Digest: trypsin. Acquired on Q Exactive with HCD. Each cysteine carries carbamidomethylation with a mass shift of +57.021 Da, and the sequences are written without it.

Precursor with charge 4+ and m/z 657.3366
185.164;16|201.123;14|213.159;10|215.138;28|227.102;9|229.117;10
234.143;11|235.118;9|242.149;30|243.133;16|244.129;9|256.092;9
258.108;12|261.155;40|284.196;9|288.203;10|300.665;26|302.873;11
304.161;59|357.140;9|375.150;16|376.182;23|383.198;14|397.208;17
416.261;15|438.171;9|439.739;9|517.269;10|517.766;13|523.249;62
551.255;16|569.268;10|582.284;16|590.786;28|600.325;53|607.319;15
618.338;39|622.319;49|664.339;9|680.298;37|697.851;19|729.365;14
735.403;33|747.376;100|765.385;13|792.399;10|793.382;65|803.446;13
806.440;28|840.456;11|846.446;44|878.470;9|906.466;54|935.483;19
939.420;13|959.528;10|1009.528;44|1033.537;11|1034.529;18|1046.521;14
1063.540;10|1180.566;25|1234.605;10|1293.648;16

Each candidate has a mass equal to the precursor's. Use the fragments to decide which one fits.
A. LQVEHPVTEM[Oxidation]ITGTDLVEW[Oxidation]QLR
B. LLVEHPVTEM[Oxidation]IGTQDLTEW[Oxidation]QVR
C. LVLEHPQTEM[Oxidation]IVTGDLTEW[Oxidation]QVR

Which one? A, LQVEHPVTEM[Oxidation]ITGTDLVEW[Oxidation]QLR. How many b and y ions does each candidate match? 16 for A, 0 for B and 1 for C.

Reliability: 90%
Fragment matches:
m/z 288.203: y2
m/z 416.261: y3
m/z 618.338: y4
m/z 747.376: y5
m/z 846.446: y6
m/z 959.528: y7
m/z 242.149: b2
m/z 607.319: b5
m/z 304.161: b5++
m/z 803.446: b7
m/z 1033.537: b9
m/z 517.269: b9++
m/z 1180.566: b10
m/z 590.786: b10++
m/z 1293.648: b11
m/z 697.851: b12++
m/z 600.325: y4-H2O
m/z 729.365: y5-H2O
m/z 375.150: int. TGTD